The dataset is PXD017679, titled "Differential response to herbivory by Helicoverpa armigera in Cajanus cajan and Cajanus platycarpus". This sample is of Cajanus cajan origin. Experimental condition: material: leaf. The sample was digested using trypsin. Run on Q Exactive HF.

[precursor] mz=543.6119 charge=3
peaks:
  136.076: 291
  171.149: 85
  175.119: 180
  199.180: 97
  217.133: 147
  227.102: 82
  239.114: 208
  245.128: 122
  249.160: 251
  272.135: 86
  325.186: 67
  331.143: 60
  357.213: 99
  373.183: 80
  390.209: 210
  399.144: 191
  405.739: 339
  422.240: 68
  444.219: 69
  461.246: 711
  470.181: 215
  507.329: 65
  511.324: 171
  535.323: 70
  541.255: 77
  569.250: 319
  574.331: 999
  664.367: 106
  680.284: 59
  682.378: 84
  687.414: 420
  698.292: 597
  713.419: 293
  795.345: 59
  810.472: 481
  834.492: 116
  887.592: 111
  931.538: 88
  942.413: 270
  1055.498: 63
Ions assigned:
175.119 → y1 +R
390.209 → y3 +TN
461.246 → y4 +A
574.331 → y5 +I
687.414 → y6 +I
931.538 → y8 +PF
239.114 → b2 +TH
399.144 → b3 +C(+57.02)
470.181 → b4 +A
569.250 → b5 +V
698.292 → b6 +E
795.345 → b7 +P
942.413 → b8 +F
1055.498 → b9 +I
272.135 → y2-NH3
373.183 → y3-NH3
444.219 → y4-NH3
680.284 → b6-H2O
541.255 → a5
217.133 → int. PF-CO
227.102 → int. EP
245.128 → int. PF
331.143 → int. C(+57.02)AV
What it could be:
  THC(+57.02)AVEPFIIATNR (confidence 0.99)
Modifications: carbamidomethylation on C3 | Molecular formula: C71H113N21O21S | Mass error: -0.1 ppm | Explained intensity: 66% | Backbone bonds with an ion: 11 of 13 | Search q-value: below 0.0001 | Protein match: Lipoxygenase (KK1_043046, A0A151R074) | Position in protein: 567-580 | Taxon: Cajanus cajan | Order not fixed by the main ion series: T1-H2, T12-N13